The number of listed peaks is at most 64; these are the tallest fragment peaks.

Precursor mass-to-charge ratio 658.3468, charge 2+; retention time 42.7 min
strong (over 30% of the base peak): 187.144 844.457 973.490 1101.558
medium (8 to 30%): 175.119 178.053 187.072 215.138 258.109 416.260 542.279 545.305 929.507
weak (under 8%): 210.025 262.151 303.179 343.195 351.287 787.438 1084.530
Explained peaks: {"175.12": "y1", "303.18": "y2", "416.26": "y3", "545.31": "y4", "787.44": "y6", "844.46": "y7", "973.49": "y8", "1101.56": "y9", "215.14": "b2", "343.20": "b3", "1084.53": "y9-NH3", "542.28": "y9-H2O++", "187.14": "a2", "187.07": "int EG", "258.11": "int QE"}
Top hit: TLQEGELELQR - near certain, 99%
Elemental formula: C55H94N16O21
Theoretical neutral mass: 1314.6779 Da
Explained intensity: 87%
Cleavages seen: 8 of 10
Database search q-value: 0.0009
Observed mass: 1314.679 Da

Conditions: Virions purified by sucrose gradient, lysed in 0.5% SDS at 65°C, TCA precipitated, reduced with DTT, alkylated with iodoacetamide, trypsin digested; nanoLC-MS/MS on EASY-nLC 1200 with Q Exactive Plus, Mascot search. Digestion protease: trypsin. Instrument = Q Exactive Plus.